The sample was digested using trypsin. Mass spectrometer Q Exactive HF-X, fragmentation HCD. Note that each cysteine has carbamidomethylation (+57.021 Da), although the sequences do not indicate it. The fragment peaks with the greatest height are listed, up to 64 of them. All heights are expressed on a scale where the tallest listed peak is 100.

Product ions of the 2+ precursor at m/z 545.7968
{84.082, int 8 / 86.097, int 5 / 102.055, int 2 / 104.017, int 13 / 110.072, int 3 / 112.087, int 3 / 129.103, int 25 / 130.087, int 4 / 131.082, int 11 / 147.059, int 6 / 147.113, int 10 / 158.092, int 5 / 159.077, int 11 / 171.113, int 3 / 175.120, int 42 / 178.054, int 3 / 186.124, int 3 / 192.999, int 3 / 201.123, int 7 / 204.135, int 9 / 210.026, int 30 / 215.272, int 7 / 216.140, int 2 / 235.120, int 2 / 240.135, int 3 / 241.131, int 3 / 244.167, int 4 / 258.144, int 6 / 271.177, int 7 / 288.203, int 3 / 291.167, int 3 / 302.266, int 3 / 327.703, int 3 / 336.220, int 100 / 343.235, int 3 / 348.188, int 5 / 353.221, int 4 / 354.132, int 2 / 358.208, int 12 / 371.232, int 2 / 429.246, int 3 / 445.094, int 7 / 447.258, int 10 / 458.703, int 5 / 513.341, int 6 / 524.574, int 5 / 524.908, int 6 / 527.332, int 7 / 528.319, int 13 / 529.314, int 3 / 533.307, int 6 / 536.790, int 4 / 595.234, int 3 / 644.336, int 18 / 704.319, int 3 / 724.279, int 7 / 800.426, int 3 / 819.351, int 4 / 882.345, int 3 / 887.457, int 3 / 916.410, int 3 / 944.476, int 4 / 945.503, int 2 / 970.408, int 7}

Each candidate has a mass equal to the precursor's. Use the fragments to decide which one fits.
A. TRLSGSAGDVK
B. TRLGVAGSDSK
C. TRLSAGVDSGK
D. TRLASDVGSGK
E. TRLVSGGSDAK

The answer is D. b and y ions matched: 2 for A, 3 for B, 7 for C, 10 for D and 2 for E.

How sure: 0.99
Explained peaks: imm K-NH3 at 84.08, imm L/I at 86.10, imm R-NH3 at 112.09, y1-H2O at 129.10, y1-NH3 at 130.09, y1 at 147.11, y2-H2O at 186.12, y2 at 204.14, b2-NH3 at 241.13, y3 at 291.17, y4 at 348.19, y5-H2O at 429.25, y5 at 447.26, b5 at 529.31, precursor-H2O++ at 536.79, b6 at 644.34, b8 at 800.43, b9 at 887.46, b10 at 944.48